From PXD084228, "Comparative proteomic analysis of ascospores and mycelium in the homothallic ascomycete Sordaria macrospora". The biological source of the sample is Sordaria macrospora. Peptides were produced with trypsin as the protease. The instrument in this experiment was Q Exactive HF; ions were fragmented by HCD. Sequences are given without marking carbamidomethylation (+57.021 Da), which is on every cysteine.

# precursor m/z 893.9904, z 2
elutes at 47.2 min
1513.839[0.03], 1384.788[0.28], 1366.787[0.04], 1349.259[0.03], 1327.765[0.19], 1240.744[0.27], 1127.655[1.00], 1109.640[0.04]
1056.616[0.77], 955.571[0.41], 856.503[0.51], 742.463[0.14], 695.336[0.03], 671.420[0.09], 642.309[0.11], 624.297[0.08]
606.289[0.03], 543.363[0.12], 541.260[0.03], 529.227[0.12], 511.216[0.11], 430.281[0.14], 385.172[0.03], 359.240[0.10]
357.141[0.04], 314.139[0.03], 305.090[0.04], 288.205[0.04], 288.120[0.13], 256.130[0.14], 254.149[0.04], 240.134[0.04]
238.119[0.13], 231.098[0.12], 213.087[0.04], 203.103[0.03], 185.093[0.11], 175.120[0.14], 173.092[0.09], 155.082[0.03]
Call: ATTEGSLATVNAQIAAIR [99%]
PTMs: none; Monoisotopic mass: 1785.9585 Da; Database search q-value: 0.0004; Source protein: Valine--tRNA ligase, mitochondrial (SMACR_05409, A0A8S8ZMW2); Position in protein: 957-974; Observed mass: 1785.966 Da
Explained peaks:
m/z 155.082: b2-H2O+
m/z 173.092: b2+
m/z 175.120: y1+
m/z 185.093: internal TT-H2O
m/z 203.103: internal TT
m/z 213.087: internal TE-H2O
m/z 231.098: internal TE
m/z 256.130: b3-H2O+
m/z 288.120: internal TEG
m/z 288.205: y2+
m/z 359.240: y3+
m/z 385.172: b4-H2O+
m/z 430.281: y4+
m/z 529.227: b6-H2O+
m/z 543.363: y5+
m/z 642.309: b7-H2O+
m/z 671.420: y6+
m/z 742.463: y7+
m/z 856.503: y8+
m/z 955.571: y9+
m/z 1056.616: y10+
m/z 1109.640: y11-H2O+
m/z 1127.655: y11+
m/z 1240.744: y12+
m/z 1327.765: y13+
m/z 1366.787: y14-H2O+
m/z 1384.788: y14+
m/z 1513.839: y15+